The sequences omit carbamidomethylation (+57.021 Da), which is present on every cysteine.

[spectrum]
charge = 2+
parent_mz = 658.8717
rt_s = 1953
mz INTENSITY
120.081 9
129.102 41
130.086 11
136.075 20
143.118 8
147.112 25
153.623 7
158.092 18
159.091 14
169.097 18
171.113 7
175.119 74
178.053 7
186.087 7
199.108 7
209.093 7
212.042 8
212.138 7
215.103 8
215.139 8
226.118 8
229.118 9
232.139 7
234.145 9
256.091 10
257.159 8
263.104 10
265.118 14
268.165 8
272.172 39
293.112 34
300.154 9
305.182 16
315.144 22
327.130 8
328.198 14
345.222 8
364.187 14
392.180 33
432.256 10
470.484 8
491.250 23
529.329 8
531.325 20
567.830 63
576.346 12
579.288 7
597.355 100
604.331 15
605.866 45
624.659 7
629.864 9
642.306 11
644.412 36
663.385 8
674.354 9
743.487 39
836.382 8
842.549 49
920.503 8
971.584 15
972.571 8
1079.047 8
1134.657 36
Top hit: (+42.01)-M(+15.99)REVVIVSAVR, 99%
Modified residues: acetylation on the N-terminus and oxidation on M1
Chemical formula: C56H101N17O17S
Theoretical neutral mass: 1315.7282 Da
Precursor neutral mass: 1315.729 Da
Order taken from the database: M1-R2, A9-V10
Matched peaks: 158.092 y1-17 | 175.119 y1 | 257.159 y2-17 | 328.198 y3-17 | 345.222 y3 | 432.256 y4 | 531.325 y5 | 644.412 y6 | 743.487 y7 | 842.549 y8 | 971.584 y9

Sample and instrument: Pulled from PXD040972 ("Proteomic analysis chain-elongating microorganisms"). Recorded for this sample: organism: Clostridium kluyveri-dominated enrichment culture; material: cell pellet; medium: mineral medium. The proteins underwent trypsin digestion. Spectra from Q Exactive, fragmentation method HCD.